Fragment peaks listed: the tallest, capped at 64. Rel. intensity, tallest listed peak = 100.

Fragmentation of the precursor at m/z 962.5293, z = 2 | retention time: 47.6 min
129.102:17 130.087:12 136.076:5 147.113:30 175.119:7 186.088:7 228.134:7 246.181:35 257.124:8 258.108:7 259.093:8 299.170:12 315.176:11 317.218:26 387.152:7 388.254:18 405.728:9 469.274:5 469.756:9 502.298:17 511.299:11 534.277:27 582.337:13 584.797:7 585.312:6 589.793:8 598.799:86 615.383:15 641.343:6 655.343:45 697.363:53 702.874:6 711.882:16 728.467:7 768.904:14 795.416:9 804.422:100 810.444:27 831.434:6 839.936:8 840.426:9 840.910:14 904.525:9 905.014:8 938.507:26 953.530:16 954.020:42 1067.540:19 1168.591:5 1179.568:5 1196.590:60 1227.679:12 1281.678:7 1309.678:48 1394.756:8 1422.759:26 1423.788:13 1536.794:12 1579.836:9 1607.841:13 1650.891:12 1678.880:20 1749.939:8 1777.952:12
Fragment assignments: 147.11 is y1 | 246.18 is y2 | 317.22 is y3 | 388.25 is y4 | 502.30 is y5 | 615.38 is y6 | 728.47 is y7 | 315.18 is b3 | 511.30 is b5 | 582.34 is b6 | 697.36 is b7 | 810.44 is b8 | 938.51 is b9 | 469.76 is b9^2 | 1067.54 is b10 | 534.28 is b10^2 | 1196.59 is b11 | 598.80 is b11^2 | 1309.68 is b12 | 655.34 is b12^2 | 1422.76 is b13 | 711.88 is b13^2 | 1536.79 is b14 | 768.90 is b14^2 | 1607.84 is b15 | 804.42 is b15^2 | 1678.88 is b16 | 839.94 is b16^2 | 1777.95 is b17 | 129.10 is y1-H2O | 130.09 is y1-NH3 | 1749.94 is y17-H2O | 1179.57 is b11-NH3 | 589.79 is b11-H2O^2 | 702.87 is b13-H2O^2 | 795.42 is b15-H2O^2 | 831.43 is b16-NH3^2 | 1168.59 is a11 | 1281.68 is a12 | 1394.76 is a13 | 1579.84 is a15 | 1650.89 is a16 | 953.53 is prec-H2O^2 | 954.02 is prec-NH3^2 | 186.09 is internal NA | 228.13 is internal LN | 257.12 is internal NAA | 258.11 is internal QE | 259.09 is internal EE | 299.17 is internal LNA | 387.15 is internal QEE
Assignment: RASPVADIQEEILNAAVK
Certainty: confident, 99%
Elemental formula: C83H142N24O28
Calculated mass: 1923.0425 Da
Error: +0.8 ppm
Share of listed intensity explained: 90%
Bonds covered: 14 of 17
Neutral mass: 1923.044 Da
Order not fixed by the main ion series: R1-S3, P4-V5

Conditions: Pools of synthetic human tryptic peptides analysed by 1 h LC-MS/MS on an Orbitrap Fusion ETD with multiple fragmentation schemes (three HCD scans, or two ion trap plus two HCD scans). Sample conditions: run type: standard. The peptide ions were fragmented by HCD. The sample consists of synthetic peptides.